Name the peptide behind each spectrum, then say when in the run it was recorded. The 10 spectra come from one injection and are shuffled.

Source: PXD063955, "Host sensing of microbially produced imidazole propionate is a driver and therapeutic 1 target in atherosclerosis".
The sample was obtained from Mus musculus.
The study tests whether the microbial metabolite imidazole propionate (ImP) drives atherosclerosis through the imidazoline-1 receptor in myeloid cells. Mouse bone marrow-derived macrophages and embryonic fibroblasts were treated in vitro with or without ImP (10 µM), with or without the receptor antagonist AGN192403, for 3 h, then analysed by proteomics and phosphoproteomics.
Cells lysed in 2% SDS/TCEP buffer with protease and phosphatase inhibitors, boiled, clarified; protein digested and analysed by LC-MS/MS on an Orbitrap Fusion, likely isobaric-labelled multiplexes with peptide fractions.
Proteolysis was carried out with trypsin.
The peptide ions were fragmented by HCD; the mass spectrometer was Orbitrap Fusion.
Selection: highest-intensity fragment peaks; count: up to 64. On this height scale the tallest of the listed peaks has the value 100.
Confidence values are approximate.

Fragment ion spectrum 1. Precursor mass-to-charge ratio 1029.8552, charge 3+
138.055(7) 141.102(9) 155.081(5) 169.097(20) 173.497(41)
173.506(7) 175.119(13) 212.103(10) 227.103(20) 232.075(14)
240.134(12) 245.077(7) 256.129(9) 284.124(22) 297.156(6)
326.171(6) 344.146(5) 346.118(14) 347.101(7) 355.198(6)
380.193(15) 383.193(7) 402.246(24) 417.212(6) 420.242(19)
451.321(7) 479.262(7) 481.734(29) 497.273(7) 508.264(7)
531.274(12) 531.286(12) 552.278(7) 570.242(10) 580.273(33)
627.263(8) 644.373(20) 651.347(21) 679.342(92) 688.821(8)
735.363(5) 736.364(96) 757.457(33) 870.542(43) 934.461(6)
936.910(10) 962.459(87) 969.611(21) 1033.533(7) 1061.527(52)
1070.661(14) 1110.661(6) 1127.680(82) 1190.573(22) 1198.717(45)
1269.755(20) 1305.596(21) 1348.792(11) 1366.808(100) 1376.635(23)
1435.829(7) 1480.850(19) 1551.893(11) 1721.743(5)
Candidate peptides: {"[+304.2071]-DC[+57.0215]VGPEVEN[+0.9840]AC[+57.0215]ANPAAGTVILLENLR": 0.99}
Annotation: int(PA-CO) = 141.10; int(GP) = 155.08; int(PA) = 169.10; y1 = 175.12; int(NP) = 212.10; int(PE) = 227.10; int(AC[+57.0215]) = 232.08; int(PAA) = 240.13; int(EN[+0.9840]) = 245.08; int(GPE) = 284.12; int(PAAG) = 297.16; int(PEV) = 326.17; int(VEN[+0.9840]) = 344.15; int(C[+57.0215]AN) = 346.12; int(N[+0.9840]AC[+57.0215]) = 347.10; int(VGPE) = 383.19; y3 = 402.25; b1 = 420.24; int(PAAGTV) = 497.27; y4 = 531.29; a2 = 552.28; int(PEVEN[+0.9840]) = 570.24; b2 = 580.27; y5 = 644.37; a3 = 651.35; b3 = 679.34; b4 = 736.36; y6 = 757.46; y7 = 870.54; a6 = 934.46; b6 = 962.46; y8 = 969.61; a7 = 1033.53; b7 = 1061.53; y9 = 1070.66; y10-NH3 = 1110.66; y10 = 1127.68; b8 = 1190.57; y11 = 1198.72; y12 = 1269.76; b9 = 1305.60; y13-H2O = 1348.79; y13 = 1366.81; b10 = 1376.64; y14 = 1480.85; y15 = 1551.89; b13 = 1721.74
RT (min): 314.3

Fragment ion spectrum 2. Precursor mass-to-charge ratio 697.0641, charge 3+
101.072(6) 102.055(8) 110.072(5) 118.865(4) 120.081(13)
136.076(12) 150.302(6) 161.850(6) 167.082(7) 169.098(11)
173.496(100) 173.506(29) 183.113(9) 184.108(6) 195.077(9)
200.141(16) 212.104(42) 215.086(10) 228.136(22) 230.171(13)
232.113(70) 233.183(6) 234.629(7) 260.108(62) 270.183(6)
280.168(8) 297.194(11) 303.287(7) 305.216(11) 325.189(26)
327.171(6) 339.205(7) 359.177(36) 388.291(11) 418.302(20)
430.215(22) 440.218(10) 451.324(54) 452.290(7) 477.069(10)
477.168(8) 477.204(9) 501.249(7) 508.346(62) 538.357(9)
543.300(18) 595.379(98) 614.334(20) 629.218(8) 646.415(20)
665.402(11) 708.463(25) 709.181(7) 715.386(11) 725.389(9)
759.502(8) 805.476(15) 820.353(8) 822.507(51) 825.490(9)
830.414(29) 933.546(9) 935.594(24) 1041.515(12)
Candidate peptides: {"C[+57.0215]VVALATDPNILNLSGK[+304.2071]": 0.99}
Annotation: int(PN-CO) = 184.11; int(NI-CO) = 200.14; int(PN) = 212.10; int(NI) = 228.14; a2 = 232.11; b2 = 260.11; int(VVA) = 270.18; tag ion = 305.22; int(PNI) = 325.19; b3 = 359.18; b4 = 430.22; int(DPNI) = 440.22; y1 = 451.32; y2 = 508.35; b5 = 543.30; y3 = 595.38; b6 = 614.33; int(PNILNL) = 665.40; y4 = 708.46; b7 = 715.39; y5-NH3 = 805.48; y5 = 822.51; b8 = 830.41; y6 = 935.59; b10 = 1041.52
RT (min): 262.1

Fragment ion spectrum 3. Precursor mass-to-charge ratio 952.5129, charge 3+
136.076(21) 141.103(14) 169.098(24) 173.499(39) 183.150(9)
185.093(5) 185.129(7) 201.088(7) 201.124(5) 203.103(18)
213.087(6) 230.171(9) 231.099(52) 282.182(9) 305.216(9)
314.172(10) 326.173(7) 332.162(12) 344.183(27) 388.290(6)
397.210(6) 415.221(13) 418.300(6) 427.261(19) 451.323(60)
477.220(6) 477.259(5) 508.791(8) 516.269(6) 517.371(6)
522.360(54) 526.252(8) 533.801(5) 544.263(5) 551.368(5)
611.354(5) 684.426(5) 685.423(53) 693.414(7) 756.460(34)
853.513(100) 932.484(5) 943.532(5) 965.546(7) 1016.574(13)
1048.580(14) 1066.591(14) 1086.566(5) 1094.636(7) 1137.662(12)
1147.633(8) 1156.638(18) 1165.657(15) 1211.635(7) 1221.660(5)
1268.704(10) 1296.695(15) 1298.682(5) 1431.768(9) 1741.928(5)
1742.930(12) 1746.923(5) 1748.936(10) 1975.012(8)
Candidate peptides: {"TELAEPIAIRPTSETVMYPAYAK[+304.2071]": 0.99}
Annotation: immonium Y = 136.08; int(PA-CO) = 141.10; int(PA) = 169.10; int(LA) = 185.13; int(AE) = 201.09; int(TV) = 201.12; a2 = 203.10; b2-H2O = 213.09; b2 = 231.10; int(PIA) = 282.18; tag ion = 305.22; int(ELA) = 314.17; b3-H2O = 326.17; int(YPA) = 332.16; b3 = 344.18; b4-H2O = 397.21; b4 = 415.22; y5++ = 427.26; y1 = 451.32; y6++ = 508.79; a5 = 516.27; y2 = 522.36; b5-H2O = 526.25; b5 = 544.26; int(PIAIR) = 551.37; y3 = 685.42; y4 = 756.46; y5 = 853.51; y6 = 1016.57; b10 = 1094.64; y18++ = 1156.64
RT (min): 201.1

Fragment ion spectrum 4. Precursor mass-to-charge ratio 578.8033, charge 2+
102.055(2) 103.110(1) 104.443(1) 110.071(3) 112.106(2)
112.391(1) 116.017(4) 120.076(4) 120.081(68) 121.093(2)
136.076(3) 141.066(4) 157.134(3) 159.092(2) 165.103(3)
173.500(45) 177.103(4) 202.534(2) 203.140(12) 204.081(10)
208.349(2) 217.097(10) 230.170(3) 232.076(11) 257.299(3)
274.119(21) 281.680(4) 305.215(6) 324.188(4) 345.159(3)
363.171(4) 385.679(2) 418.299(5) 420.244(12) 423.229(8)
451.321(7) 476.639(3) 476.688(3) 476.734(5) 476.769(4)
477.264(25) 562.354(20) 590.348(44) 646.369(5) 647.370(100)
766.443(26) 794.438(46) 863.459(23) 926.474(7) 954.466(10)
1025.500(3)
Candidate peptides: {"[+304.2071]-DGLGFC[+57.0215]AL": 0.99}
Annotation: immonium F = 120.08; y2 = 203.14; int(C[+57.0215]A-CO) = 204.08; int(C[+57.0215]A) = 232.08; tag ion = 305.22; y3-H2O = 345.16; y3 = 363.17; b1 = 420.24; b2 = 477.26; a3 = 562.35; b3 = 590.35; b4 = 647.37; a5 = 766.44; b5 = 794.44; a6 = 926.47; b6 = 954.47; b7 = 1025.50
RT (min): 244.1

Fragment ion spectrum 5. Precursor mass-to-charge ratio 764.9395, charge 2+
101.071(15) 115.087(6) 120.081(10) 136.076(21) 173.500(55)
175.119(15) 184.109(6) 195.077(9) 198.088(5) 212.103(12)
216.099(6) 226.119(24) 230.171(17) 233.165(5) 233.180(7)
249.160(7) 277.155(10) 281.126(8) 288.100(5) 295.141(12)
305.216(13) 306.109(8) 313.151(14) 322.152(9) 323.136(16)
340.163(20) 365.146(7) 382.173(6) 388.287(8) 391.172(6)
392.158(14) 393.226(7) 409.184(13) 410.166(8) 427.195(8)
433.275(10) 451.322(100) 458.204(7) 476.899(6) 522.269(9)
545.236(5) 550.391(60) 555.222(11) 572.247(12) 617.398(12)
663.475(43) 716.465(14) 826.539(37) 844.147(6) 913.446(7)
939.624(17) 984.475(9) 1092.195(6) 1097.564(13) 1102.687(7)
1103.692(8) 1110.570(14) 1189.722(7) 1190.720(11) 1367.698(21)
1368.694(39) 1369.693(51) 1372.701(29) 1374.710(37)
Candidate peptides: {"NPQSYLYLVK[+304.2071]": 0.99}
Annotation: immonium Q = 101.07; immonium Y = 136.08; a2 = 184.11; b2-NH3 = 195.08; b2 = 212.10; int(PQS-H2O) = 295.14; tag ion = 305.22; int(PQS) = 313.15; b3-H2O = 322.15; b3-NH3 = 323.14; b3 = 340.16; b4-H2O = 409.18; b4-NH3 = 410.17; b4 = 427.20; y1 = 451.32; y2 = 550.39; b5-H2O = 572.25; y3 = 663.48; y4 = 826.54; y5 = 939.62; y6 = 1102.69; y6 13C = 1103.69; y7 = 1189.72; y7 13C = 1190.72
RT (min): 172.1

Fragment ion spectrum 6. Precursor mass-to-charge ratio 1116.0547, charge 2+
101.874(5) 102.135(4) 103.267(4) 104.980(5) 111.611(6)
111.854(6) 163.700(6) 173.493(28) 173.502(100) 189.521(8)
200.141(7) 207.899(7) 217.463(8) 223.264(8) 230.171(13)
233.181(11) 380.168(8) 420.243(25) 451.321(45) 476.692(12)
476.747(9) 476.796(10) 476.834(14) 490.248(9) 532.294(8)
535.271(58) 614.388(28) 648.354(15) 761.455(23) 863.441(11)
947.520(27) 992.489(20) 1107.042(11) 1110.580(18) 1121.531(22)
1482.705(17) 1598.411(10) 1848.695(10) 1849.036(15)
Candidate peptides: {"[+304.2071]-DDITNEEYGEFYK[+304.2071]": 0.99}
Annotation: b1 = 420.24; y1 = 451.32; b2 = 535.27; y2 = 614.39; b3 = 648.35; y3 = 761.46; b5 = 863.44; y5 = 947.52; b6 = 992.49; prec-H2O++ = 1107.04; y6 = 1110.58; b7 = 1121.53; y9 = 1482.71
RT (min): 171.9

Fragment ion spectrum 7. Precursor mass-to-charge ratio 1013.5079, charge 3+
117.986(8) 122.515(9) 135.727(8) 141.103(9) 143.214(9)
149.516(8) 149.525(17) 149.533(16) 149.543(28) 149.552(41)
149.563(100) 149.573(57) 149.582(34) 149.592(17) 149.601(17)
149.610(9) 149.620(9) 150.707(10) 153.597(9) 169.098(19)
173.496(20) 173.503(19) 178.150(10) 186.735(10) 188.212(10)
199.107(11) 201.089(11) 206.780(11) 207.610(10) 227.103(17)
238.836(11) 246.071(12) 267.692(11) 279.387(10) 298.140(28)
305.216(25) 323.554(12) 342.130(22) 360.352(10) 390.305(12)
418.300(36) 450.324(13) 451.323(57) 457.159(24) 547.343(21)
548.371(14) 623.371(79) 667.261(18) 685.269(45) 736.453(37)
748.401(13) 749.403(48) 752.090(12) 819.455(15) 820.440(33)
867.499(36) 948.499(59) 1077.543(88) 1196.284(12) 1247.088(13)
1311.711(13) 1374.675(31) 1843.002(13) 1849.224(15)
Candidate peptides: {"[+304.2071]-IESDAQEPAEPEDDLDIMLGN[+0.9840]K[+304.2071]": 0.98}
Annotation: int(EPA) = 298.14; tag ion = 305.22; int(PED) = 342.13; a1 = 390.31; b1 = 418.30; y1 = 451.32; int(PEDD) = 457.16; b2 = 547.34; y3 = 623.37; int(PEDDLD) = 685.27; y4 = 736.45; b4 = 749.40; b5 = 820.44; y5 = 867.50; b6 = 948.50; b7 = 1077.54; b10 = 1374.68
RT (min): 279.3

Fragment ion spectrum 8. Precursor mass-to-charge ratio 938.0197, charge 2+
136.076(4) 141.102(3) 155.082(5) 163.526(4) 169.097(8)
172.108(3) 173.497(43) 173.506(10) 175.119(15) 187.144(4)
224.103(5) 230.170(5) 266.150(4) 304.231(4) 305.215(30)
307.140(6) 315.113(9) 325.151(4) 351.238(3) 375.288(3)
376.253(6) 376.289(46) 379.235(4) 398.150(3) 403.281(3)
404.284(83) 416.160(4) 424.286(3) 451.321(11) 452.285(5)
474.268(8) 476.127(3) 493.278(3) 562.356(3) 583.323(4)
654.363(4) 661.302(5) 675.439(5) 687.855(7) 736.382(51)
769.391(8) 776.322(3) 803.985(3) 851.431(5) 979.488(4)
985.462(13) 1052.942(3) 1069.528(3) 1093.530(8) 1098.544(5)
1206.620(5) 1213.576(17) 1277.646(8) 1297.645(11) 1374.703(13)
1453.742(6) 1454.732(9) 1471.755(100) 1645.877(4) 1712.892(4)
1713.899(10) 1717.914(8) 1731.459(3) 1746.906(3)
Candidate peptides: {"[+304.2071]-VPPAINQFTQ[+0.9840]ALDR": 0.90}
Annotation: int(PA-CO) = 141.10; int(PA) = 169.10; y1 = 175.12; int(PPA) = 266.15; tag ion = 305.22; a1 = 376.29; int(PPAI) = 379.24; b1 = 404.28; y4 = 474.27; int(PPAIN) = 493.28; y12++ = 687.86; y13++ = 736.38; y7 = 851.43; y8 = 979.49; y9 = 1093.53; y10 = 1206.62; y11 = 1277.65; y12 = 1374.70; y13-H2O = 1453.74; y13-NH3 = 1454.73; y13 = 1471.76
RT (min): 262.7

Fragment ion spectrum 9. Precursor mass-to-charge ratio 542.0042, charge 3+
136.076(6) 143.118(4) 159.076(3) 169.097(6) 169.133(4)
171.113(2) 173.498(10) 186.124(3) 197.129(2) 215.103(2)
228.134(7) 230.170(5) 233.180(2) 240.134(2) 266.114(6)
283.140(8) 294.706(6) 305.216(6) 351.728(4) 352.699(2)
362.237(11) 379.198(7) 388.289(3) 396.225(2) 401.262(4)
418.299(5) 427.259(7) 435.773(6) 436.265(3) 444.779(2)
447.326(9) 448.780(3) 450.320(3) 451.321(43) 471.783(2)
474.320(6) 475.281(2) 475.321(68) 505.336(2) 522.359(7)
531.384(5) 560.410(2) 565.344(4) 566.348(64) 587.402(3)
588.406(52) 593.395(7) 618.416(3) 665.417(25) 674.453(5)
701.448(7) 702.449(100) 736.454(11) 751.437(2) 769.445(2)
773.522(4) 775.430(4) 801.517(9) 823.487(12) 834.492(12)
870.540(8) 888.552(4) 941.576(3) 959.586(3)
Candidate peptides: {"[+304.2071]-GILNVSAVDK[+304.2071]": 0.99}
Annotation: int(AV-CO) = 143.12; int(SA) = 159.08; int(AV) = 171.11; int(VD) = 215.10; int(LN) = 228.13; tag ion = 305.22; b1 = 362.24; a2 = 447.33; y1 = 451.32; b2 = 475.32; a3 = 560.41; y2 = 566.35; b3 = 588.41; y3 = 665.42; a4 = 674.45; b4 = 702.45; y4 = 736.45; a5 = 773.52; b5 = 801.52; y5 = 823.49; b6-H2O = 870.54; b6 = 888.55; b7-H2O = 941.58; b7 = 959.59
RT (min): 170.7

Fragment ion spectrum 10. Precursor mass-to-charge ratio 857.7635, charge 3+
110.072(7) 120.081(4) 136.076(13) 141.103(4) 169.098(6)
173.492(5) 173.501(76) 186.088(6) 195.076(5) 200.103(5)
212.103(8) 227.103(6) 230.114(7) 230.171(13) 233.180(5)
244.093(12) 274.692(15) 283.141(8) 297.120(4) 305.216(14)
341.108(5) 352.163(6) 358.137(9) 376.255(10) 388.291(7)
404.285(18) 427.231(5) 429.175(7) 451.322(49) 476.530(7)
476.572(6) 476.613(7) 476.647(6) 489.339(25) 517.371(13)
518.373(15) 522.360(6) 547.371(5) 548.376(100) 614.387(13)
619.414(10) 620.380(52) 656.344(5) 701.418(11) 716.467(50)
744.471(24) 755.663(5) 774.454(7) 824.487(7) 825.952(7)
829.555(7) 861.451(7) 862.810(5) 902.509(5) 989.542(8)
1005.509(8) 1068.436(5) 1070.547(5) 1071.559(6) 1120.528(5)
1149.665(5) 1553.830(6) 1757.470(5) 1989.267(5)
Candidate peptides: {"[+304.2071]-AIMPGQSYGLEDGSC[+57.0215]SYK[+304.2071]": 0.99}
Annotation: immonium Y = 136.08; int(PGQ) = 283.14; tag ion = 305.22; b1 = 376.26; y1 = 451.32; b2 = 489.34; y2 = 614.39; b3 = 620.38; y3 = 701.42; b5 = 774.45; y4 = 861.45; b6 = 902.51; b7 = 989.54; y6 = 1005.51; y7 = 1120.53
RT (min): 178.7